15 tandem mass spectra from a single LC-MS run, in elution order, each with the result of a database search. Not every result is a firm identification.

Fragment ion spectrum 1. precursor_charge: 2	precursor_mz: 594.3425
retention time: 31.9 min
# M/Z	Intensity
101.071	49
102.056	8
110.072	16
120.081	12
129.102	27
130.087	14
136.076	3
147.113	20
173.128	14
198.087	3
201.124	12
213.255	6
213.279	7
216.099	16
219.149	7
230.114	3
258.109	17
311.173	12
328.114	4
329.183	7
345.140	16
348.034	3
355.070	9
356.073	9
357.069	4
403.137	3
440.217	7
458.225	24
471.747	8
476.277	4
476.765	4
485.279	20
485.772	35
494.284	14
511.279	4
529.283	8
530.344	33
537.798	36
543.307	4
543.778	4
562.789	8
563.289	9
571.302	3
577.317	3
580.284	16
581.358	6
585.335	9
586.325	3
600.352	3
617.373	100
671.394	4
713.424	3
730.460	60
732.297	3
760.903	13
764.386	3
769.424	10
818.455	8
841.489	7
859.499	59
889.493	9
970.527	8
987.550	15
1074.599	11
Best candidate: LSQELSGGRIK
ID confidence: very high
Next best: n/a
Peaks accounted for: y6 at 617.373; y7 at 730.460; y8 at 859.499; immonium Q at 101.071; y10^2 at 537.798; y9-NH3^2 at 485.772; y5 at 530.344; y1-H2O at 129.102; b4 at 458.225; y1 at 147.113; y9-H2O^2 at 485.279; QE internal at 258.109; SQ internal at 216.099; SQE internal at 345.140; y9 at 987.550; a2 at 173.128; y1-NH3 at 130.087; y9^2 at 494.284; b2 at 201.124; b3-H2O at 311.173; y10 at 1074.599; p-H2O^2 at 585.335; immonium E at 102.056; y10-NH3^2 at 529.283; y9-NH3 at 970.527; b3 at 329.183; b4-H2O at 440.217; y8-H2O at 841.489; b5 at 571.302; SQ-H2O internal at 198.087; y6-NH3 at 600.352; y7-NH3 at 713.424; QE-CO internal at 230.114

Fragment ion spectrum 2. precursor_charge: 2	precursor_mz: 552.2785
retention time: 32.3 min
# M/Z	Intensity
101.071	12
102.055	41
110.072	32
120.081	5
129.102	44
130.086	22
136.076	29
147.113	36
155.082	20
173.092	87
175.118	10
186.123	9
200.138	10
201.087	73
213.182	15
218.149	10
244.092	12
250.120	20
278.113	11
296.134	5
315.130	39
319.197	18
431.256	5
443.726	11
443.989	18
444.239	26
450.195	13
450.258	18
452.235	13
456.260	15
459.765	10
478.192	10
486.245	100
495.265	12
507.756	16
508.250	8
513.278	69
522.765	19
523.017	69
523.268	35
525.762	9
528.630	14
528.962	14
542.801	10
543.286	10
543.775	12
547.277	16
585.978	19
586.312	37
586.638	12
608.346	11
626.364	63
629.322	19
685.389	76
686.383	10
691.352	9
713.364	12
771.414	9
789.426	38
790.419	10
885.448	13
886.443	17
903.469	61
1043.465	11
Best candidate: AENYLGHTAK
ID confidence: very high
Next best: n/a
Peaks accounted for: a2 at 173.092; b2 at 201.087; y5 at 513.278; y6 at 626.364; y8 at 903.469; y1-H2O at 129.102; immonium E at 102.055; b3 at 315.130; y7 at 789.426; y1 at 147.113; immonium H at 110.072; immonium Y at 136.076; y1-NH3 at 130.086; NY-CO internal at 250.120; y3 at 319.197; y8-NH3 at 886.443; y9-H2O^2 at 507.756; y4 at 456.260; a4 at 450.195; y8^2 at 452.235; y8-H2O at 885.448; EN internal at 244.092; y5-H2O at 495.265; NY internal at 278.113; y8-NH3^2 at 443.726; y6-H2O at 608.346; y2-H2O at 200.138; b4 at 478.192; y2 at 218.149; y7-H2O at 771.414; y9-NH3^2 at 508.250; GHT internal at 296.134

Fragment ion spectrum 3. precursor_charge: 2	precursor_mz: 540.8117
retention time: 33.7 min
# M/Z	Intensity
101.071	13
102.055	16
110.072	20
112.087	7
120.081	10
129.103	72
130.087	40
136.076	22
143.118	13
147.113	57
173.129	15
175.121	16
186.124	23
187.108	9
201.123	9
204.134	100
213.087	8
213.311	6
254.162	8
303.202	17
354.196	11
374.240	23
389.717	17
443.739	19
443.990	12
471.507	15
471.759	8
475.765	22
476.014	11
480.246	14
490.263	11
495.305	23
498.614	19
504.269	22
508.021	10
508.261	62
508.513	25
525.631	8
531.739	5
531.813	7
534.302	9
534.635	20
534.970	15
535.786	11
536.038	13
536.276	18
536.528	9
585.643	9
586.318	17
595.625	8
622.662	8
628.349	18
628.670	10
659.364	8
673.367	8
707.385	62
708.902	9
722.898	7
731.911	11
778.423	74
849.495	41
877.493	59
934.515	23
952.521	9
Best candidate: PRAAVPDAVGK
ID confidence: very high
Next best: n/a
Peaks accounted for: y2 at 204.134; b8 at 778.423; y1-H2O at 129.103; b7 at 707.385; b9 at 877.493; y1 at 147.113; a9 at 849.495; y1-NH3 at 130.087; b10 at 934.515; y4 at 374.240; y2-H2O at 186.124; b5 at 495.305; y6 at 586.318; y3 at 303.202; b8^2 at 389.717; b7^2 at 354.196; y2-NH3 at 187.108; b2 at 254.162; PD internal at 213.087; immonium R-NH3 at 112.087; p-H2O^2 at 531.813

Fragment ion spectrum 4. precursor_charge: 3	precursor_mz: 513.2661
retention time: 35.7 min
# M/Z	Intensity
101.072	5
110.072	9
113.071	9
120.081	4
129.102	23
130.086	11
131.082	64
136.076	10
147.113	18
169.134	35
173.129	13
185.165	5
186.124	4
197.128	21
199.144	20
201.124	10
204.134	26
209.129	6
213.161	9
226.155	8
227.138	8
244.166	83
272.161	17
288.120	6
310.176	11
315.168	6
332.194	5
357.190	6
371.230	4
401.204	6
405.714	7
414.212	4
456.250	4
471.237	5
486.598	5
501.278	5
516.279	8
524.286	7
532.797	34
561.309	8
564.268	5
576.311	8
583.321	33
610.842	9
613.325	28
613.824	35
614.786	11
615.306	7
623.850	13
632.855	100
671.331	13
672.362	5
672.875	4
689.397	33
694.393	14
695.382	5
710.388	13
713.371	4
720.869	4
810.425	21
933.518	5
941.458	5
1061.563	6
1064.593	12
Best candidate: PVLTADMPHSERGK
ID confidence: very high
Next best: n/a
Peaks accounted for: a2 at 169.134; y2 at 204.134; y1-H2O at 129.102; y7 at 810.425; b2 at 197.128; y1 at 147.113; y12^2 at 671.331; y1-NH3 at 130.086; y11^2 at 614.786; immonium H at 110.072; y5 at 576.311; y7^2 at 405.714; TAD internal at 288.120; LTAD internal at 401.204; y6^2 at 357.190; y8^2 at 471.237; y10^2 at 564.268; y8 at 941.458; y6 at 713.371; y2-H2O at 186.124; y13^2 at 720.869

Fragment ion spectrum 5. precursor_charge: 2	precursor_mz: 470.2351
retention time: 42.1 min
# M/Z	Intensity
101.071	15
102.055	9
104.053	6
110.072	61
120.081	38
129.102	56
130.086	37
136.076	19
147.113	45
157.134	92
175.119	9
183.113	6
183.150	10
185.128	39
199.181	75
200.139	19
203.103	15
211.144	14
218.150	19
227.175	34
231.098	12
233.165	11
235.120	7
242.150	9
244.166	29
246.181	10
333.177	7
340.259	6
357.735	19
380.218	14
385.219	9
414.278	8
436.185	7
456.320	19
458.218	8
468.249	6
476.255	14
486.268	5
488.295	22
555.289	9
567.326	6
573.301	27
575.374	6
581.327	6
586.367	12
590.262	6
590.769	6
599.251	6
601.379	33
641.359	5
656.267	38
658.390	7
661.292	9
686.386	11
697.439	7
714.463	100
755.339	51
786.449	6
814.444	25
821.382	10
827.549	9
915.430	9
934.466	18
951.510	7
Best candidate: AIVGYCDAK
ID confidence: very high
Next best: n/a
Peaks accounted for: a2 at 157.134; y1-H2O at 129.102; y7 at 755.339; y1 at 147.113; b2 at 185.128; y6 at 656.267; y1-NH3 at 130.086; y2-H2O at 200.139; immonium Y at 136.076; y2 at 218.150; y4 at 436.185; y3 at 333.177; y5 at 599.251; b5-H2O at 486.268

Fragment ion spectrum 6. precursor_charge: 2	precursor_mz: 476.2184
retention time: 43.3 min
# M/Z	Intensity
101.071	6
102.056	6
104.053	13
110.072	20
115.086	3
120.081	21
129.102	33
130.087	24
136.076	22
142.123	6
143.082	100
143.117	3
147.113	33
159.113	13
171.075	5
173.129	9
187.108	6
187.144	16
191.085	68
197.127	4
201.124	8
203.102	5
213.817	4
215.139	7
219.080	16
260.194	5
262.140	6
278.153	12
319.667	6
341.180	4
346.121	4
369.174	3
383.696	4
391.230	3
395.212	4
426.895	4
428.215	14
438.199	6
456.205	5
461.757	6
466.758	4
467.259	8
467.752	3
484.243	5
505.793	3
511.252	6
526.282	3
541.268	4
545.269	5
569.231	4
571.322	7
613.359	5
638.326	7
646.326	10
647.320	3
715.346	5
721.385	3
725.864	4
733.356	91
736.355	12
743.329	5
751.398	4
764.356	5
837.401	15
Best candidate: SMSTD[-18.0106]GLMK
ID confidence: moderate
Next best: SMST[-18.0106]DGLMK [very low]
Peaks accounted for (first sequence): y7 at 733.356; a2 at 191.085; y1 at 147.113; y1-H2O at 129.102; y1-NH3 at 130.087; b2 at 219.080; immonium M at 104.053; y2 at 278.153; y6 at 646.326; y7-H2O at 715.346; y5 at 545.269; TD[-18.0106]GL internal at 369.174; y3 at 391.230

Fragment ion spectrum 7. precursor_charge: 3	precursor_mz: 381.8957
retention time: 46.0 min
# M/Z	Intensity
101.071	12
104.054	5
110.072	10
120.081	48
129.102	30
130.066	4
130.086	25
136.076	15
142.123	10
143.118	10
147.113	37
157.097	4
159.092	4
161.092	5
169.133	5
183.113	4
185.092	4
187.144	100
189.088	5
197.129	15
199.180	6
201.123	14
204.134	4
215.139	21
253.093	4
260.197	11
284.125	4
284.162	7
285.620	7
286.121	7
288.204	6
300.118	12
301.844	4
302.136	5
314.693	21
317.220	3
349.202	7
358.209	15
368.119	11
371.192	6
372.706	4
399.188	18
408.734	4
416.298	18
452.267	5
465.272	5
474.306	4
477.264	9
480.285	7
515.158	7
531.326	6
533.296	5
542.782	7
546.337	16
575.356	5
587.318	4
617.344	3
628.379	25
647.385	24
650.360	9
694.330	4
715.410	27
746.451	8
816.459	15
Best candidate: TILTSPDLRK
ID confidence: very high
Next best: n/a
Peaks accounted for: a2 at 187.144; y1 at 147.113; y1-H2O at 129.102; y6 at 715.410; y1-NH3 at 130.086; y5 at 628.379; b2 at 215.139; y5^2 at 314.693; y3 at 416.298; y6^2 at 358.209; y7 at 816.459; b2-H2O at 197.129; SPD internal at 300.118; y6-H2O^2 at 349.202; y4 at 531.326; y8^2 at 465.272; TS-CO internal at 161.092; TS internal at 189.088; y7^2 at 408.734; SP internal at 185.092; SP-CO internal at 157.097

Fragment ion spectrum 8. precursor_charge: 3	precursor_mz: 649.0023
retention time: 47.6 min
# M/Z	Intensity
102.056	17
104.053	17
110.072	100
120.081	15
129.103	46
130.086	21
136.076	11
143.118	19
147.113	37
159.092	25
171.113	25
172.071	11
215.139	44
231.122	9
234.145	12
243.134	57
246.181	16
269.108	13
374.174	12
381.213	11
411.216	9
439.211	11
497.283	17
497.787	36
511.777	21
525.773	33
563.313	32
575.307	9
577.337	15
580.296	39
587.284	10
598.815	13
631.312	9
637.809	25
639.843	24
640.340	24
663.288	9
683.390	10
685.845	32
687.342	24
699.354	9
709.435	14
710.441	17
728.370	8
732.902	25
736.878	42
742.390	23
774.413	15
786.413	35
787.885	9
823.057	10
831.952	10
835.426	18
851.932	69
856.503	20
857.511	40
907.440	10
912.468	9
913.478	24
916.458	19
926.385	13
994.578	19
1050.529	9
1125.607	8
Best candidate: LEMVVVN[+0.9840]GRGDGPRSETK
ID confidence: high
Next best: n/a
Peaks accounted for: y16^2 at 851.932; b2 at 243.134; y1-H2O at 129.103; a2 at 215.139; y14^2 at 736.878; y11^2 at 580.296; y1 at 147.113; b7 at 786.413; y12^2 at 637.809; y13^2 at 687.342; y1-NH3 at 130.086; y17^2 at 916.458; immonium E at 102.056; immonium M at 104.053; y7 at 774.413; b3 at 374.174; y17-H2O^2 at 907.440; y14-NH3^2 at 728.370

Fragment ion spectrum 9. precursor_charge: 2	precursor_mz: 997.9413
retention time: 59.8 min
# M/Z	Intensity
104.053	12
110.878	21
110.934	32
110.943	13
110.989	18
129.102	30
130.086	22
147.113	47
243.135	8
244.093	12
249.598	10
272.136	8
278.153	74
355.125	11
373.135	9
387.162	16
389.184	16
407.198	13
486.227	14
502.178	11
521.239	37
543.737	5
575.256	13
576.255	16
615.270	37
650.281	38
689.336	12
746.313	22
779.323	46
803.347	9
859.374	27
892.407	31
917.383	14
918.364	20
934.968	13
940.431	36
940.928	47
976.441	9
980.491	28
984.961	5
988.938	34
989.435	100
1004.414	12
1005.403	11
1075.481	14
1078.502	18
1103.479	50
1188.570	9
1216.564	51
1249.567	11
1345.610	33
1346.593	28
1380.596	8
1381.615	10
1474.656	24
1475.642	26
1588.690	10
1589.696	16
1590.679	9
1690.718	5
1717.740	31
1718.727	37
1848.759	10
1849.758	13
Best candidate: N[+0.9840]RDVEMGNSVIEENEMK
ID confidence: very high
Next best: n/a
Peaks accounted for: p-NH3^2 at 989.435; y2 at 278.153; b11 at 1216.564; b10 at 1103.479; y1 at 147.113; y16^2 iso1 at 940.928; y6 at 779.323; y5 at 650.281; y4 at 521.239; b5 at 615.270; y16^2 at 940.431; p-H2O^2 at 988.938; b12 at 1345.610; b15 at 1717.740; y7 at 892.407; y1-H2O at 129.102; b15^2 at 859.374; b13 at 1474.656; b6 at 746.313; y1-NH3 at 130.086; y9 at 1078.502; b14 iso1 at 1589.696; b3 at 387.162; y3-H2O at 389.184; b4 at 486.227; a10 at 1075.481; b8 at 917.383; b16 iso1 at 1849.758; y3 at 407.198; b9 at 1004.414; EN internal at 244.093; immonium M at 104.053; y11 at 1249.567; EEN-H2O internal at 355.125; EENE internal at 502.178; b14 at 1588.690; b16 at 1848.759; b7 at 803.347; EEN internal at 373.135; a11 at 1188.570; y12 at 1380.596; b2 at 272.136; IE internal at 243.135; b10-NH3^2 at 543.737

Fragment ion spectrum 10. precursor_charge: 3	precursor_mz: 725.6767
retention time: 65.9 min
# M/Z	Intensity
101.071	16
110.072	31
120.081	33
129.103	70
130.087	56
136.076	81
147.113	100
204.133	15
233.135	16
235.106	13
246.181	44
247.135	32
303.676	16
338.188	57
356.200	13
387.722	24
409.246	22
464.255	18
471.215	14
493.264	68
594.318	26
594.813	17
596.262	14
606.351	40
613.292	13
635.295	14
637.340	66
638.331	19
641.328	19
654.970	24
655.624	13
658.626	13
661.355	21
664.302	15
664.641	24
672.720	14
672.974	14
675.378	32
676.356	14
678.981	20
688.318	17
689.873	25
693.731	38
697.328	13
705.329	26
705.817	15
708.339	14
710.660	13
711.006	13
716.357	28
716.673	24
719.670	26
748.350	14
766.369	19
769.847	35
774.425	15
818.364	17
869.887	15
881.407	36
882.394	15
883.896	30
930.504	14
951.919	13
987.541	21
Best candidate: RQAHLCVLASNCD[-18.0106]EPM[+15.9949]YVK
ID confidence: very low
Next best: RQAHLCVLAS[-18.0106]NCDEPM[+15.9949]YVK [very low]
Peaks accounted for (first sequence): y1 at 147.113; immonium Y at 136.076; y1-H2O at 129.103; b4 at 493.264; y1-NH3 at 130.087; y2 at 246.181; b5 at 606.351; b4^2 at 247.135; immonium H at 110.072; b16^2 at 883.896; p-H2O^3 at 719.670; y3 at 409.246; b13-H2O^2 at 688.318; b5^2 at 303.676; immonium Q at 101.071; b13^2 at 697.328; b3 at 356.200

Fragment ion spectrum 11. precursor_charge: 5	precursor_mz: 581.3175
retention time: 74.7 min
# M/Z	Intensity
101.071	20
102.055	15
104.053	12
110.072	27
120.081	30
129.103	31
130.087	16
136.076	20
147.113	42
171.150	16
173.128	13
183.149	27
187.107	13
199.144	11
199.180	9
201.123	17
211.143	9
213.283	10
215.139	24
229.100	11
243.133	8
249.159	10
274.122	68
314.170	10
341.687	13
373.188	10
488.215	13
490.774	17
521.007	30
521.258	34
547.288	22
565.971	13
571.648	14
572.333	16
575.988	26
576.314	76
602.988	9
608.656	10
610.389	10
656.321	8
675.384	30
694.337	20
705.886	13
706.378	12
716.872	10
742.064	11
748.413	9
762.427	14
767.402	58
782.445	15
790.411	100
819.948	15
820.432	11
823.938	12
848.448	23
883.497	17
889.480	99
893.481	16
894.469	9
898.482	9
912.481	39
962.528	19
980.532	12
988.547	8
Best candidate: RLSTHSPFRTLNIN[+0.9840]GQVPTGDGPPLVK
ID confidence: high
Next best: n/a
Peaks accounted for: y1 at 147.113; b16^2 at 912.481; y1-H2O at 129.103; immonium F at 120.081; immonium H at 110.072; b15^2 at 848.448; immonium Q at 101.071; y10-H2O at 962.528; y10^2 at 490.774; y9 at 883.497; y1-NH3 at 130.087; y8 at 782.445; b14^2 at 819.948; b13^2 at 762.427; b6^2 at 341.687; b15^3 at 565.971; b12^2 at 705.886; y10 at 980.532; y6 at 610.389; b16^3 at 608.656

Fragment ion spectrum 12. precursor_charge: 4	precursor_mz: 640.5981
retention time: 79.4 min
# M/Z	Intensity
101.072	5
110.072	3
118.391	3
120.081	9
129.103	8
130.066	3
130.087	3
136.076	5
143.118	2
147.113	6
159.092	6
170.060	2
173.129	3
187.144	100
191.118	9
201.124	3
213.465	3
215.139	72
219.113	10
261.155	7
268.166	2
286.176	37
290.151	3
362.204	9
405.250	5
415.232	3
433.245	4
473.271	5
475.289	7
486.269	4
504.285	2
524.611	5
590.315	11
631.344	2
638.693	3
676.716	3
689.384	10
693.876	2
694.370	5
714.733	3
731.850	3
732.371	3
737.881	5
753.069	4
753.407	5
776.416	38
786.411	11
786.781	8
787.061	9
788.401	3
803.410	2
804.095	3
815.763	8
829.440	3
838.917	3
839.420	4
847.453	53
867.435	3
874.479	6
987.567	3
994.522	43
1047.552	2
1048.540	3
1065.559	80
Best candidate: LDYRALAALPSAGSLQRGPSATTGGK as its M+1 isotope
ID confidence: high
Next best: n/a
Peaks accounted for: y17^2 at 786.411; y4 at 362.204; y1-H2O at 129.103; y25^3 at 815.763; y3 at 261.155; y1 at 147.113; b8 at 874.479; immonium Q at 101.072; y17^3 at 524.611; y16^2 at 737.881; immonium Y at 136.076; y15^2 at 694.370; b9 at 987.567; y1-NH3 at 130.087; a2 at 201.124; b14^2 at 693.876

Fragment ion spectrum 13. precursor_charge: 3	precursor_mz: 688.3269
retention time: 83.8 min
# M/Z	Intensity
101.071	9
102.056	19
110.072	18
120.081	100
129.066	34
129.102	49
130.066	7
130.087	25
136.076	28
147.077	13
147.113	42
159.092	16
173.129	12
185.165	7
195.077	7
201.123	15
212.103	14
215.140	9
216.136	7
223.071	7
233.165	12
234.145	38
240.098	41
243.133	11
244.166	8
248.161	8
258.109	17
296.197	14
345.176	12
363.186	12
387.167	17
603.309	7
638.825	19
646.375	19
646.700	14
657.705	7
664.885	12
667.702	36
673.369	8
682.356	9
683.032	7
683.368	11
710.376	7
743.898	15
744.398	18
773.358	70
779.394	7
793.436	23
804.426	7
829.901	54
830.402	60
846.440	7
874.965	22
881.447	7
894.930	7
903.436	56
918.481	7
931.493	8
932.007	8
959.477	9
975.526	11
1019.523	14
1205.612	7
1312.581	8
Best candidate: EQFLD[-18.0106]GDAWTNRWVESK
ID confidence: low
Next best: EQFLDGD[-18.0106]AWTNRWVESK [low]
Peaks accounted for (first sequence): immonium F at 120.081; y13^2 at 773.358; y14^2 iso1 at 830.402; y15^2 at 903.436; y14^2 at 829.901; y1-H2O at 129.102; y1 at 147.113; b2-H2O at 240.098; y2 at 234.145; y1-NH3 at 130.087; y10^2 at 638.825; a1 at 102.056; b3-H2O at 387.167; b2 at 258.109; immonium W at 159.092; y8 at 1019.523; y3 at 363.186; y3-H2O at 345.176; immonium Q at 101.071; y7 at 918.481; y2-H2O at 216.136; y9^2 at 603.309; y15-NH3^2 at 894.930; y9 at 1205.612

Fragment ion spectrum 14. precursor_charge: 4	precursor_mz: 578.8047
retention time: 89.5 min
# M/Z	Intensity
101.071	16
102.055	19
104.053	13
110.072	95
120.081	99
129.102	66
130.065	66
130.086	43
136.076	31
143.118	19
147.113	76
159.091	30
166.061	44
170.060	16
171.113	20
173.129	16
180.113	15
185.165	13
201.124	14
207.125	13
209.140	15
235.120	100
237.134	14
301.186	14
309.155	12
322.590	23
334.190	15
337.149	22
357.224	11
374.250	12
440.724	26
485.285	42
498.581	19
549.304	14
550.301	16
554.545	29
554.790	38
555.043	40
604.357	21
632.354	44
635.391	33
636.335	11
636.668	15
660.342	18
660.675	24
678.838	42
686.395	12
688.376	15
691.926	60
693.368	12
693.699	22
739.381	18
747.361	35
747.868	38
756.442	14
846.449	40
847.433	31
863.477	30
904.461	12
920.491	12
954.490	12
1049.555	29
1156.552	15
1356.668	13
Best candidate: PHVATLSLHSLFELRTCMEK
ID confidence: high
Next best: n/a
Peaks accounted for: b2 at 235.120; immonium F at 120.081; immonium H at 110.072; y1 at 147.113; y1-H2O at 129.102; y1-NH3 at 130.086; y11^2 at 678.838; y12^2 iso1 at 747.868; y12^2 at 747.361; y14^2 at 847.433; y19^4 at 554.545; y7^2 at 440.724; y17^3 iso1 at 660.675; y18^3 iso1 at 693.699; immonium E at 102.055; y12^3 at 498.581; y17^3 at 660.342; b7-H2O at 688.376; y16^3 at 636.668; y9 at 1156.552; b3 at 334.190; a2 at 207.125; immonium M at 104.053; y11 at 1356.668; y18^3 at 693.368; y16^2 at 954.490

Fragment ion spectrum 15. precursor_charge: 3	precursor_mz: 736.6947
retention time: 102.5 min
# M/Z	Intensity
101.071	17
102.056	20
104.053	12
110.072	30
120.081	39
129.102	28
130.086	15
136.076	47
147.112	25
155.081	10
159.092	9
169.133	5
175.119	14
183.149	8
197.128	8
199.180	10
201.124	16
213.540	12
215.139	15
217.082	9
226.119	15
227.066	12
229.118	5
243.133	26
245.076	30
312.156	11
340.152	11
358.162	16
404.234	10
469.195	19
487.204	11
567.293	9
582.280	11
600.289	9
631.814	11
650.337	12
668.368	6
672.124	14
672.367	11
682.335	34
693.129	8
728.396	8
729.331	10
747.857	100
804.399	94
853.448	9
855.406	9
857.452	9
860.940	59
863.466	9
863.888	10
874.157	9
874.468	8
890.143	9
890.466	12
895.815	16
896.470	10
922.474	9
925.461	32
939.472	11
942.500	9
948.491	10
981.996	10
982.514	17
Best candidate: EDLELIMTEMEISRAAAER as its M+1 isotope
ID confidence: very high
Next best: n/a
Peaks accounted for: y13^2 at 747.857; y14^2 at 804.399; y15^2 at 860.940; y12^2 at 682.335; y16^2 at 925.461; b2 at 245.076; LE internal at 243.133; a1 at 102.056; b4-H2O at 469.195; IS internal at 201.124; b3 at 358.162; LE-CO internal at 215.139; y1 at 175.119; immonium M at 104.053; b2-H2O at 227.066; b5-H2O at 582.280; b4 at 487.204; y11^2 at 631.814; b3-H2O at 340.152; y17^2 at 981.996; a2 at 217.082; y10^2 at 567.293; b5 at 600.289; DL internal at 229.118

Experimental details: Biological source: Mus musculus. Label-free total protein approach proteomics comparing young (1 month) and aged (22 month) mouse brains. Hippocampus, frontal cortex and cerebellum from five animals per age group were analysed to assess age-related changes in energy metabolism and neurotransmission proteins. Experimental condition: strain: C57BL/10J; extract: SDS lysate, MED FASP LysC and trypsin digest. Peptides were produced with trypsin as the protease. Instrument: Q Exactive HF (fragmentation by HCD).